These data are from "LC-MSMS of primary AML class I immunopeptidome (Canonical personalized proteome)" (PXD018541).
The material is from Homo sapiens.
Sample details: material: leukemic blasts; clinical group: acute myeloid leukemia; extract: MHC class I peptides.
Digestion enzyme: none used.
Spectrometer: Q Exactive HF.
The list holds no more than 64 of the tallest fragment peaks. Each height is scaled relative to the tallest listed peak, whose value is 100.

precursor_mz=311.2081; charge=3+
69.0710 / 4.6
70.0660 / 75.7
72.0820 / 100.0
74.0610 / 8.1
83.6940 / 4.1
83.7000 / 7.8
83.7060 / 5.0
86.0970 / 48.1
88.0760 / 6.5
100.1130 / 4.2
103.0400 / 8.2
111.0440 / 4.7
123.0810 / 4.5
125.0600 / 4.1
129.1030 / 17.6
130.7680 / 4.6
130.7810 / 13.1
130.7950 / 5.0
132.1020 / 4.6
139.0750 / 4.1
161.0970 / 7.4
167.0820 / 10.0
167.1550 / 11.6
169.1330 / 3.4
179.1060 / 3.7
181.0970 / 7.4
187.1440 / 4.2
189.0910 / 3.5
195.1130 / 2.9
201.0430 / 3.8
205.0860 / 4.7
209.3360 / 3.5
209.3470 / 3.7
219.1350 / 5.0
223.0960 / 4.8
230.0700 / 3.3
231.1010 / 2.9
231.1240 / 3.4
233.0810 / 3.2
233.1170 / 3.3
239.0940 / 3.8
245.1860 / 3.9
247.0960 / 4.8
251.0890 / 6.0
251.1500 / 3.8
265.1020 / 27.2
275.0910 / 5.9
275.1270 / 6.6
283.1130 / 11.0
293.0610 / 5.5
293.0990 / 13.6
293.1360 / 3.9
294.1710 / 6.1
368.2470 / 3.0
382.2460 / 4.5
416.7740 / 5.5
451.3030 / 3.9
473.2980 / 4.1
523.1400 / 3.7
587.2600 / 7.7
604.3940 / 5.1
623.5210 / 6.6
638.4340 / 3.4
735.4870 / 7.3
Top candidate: VPPKKHLL
Confidence in the match: firm
Formula: C45H78N12O9
Calculated mass: 930.6015 Da
Precursor error: +1.1 ppm
Backbone bonds with an ion: 6 of 7
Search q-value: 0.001
Source protein: Transformation/transcription domain-associated protein (TRRAP, Q9Y4A5)
Location: 1290-1297
Organism: Homo sapiens
Order not shown by the fragments: none
Fragment annotation: imm(P) (70.07); imm(V) (72.08); imm(L/I) (86.10); y1 (132.10); a2 (169.13); int PP (195.11); y2 (245.19); int HL (251.15); y6^2+ (368.25); y3 (382.25); y7^2+ (416.77); int PPKK (451.30); int PKKHL (604.39); y5 (638.43); y6 (735.49)